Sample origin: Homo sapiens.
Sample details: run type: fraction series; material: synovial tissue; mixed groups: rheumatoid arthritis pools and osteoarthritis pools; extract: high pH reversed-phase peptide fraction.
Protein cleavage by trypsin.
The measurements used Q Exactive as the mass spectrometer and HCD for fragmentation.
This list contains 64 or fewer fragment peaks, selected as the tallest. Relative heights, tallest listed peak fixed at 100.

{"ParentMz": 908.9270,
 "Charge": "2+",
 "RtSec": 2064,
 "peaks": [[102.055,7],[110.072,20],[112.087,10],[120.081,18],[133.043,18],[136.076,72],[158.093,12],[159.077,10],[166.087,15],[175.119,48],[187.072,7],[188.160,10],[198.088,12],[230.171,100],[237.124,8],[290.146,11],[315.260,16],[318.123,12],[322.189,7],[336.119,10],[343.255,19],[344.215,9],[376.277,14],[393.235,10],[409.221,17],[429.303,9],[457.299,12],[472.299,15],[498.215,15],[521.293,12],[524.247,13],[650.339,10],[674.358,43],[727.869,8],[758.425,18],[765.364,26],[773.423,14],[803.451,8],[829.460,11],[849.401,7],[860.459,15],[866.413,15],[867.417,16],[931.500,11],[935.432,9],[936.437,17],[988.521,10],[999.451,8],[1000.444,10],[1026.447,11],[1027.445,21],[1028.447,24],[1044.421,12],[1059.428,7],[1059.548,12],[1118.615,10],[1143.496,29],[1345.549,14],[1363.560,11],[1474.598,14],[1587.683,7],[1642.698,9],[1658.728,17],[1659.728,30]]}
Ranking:
1. [TMT6plex]-LESDVSAQMEYC[Carbamidomethyl]R - 99%
Modified residues: a TMT 6/10/11-plex tag on the N-terminus and carbamidomethylation on C12 | Chemical formula: C72[13C]4H122N19[15N]O27S2 | Error: +3.3 ppm | Cleavages seen: 9 of 12 | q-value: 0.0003 | Species: Homo sapiens
Peak identities: 102.055 immonium E; 112.087 immonium R-NH3; 133.043 immonium C(cam); 136.076 immonium Y; 158.093 y1-NH3; 175.119 y1; 230.171 tag ion; 315.260 a1; 318.123 y2-NH3; 343.255 b1; 472.299 b2; 498.215 y3; 674.358 b4; 773.423 b5; 860.459 b6; 931.500 b7; 1044.421 y8; 1059.548 b8; 1143.496 y9; 1345.549 y11; 1474.598 y12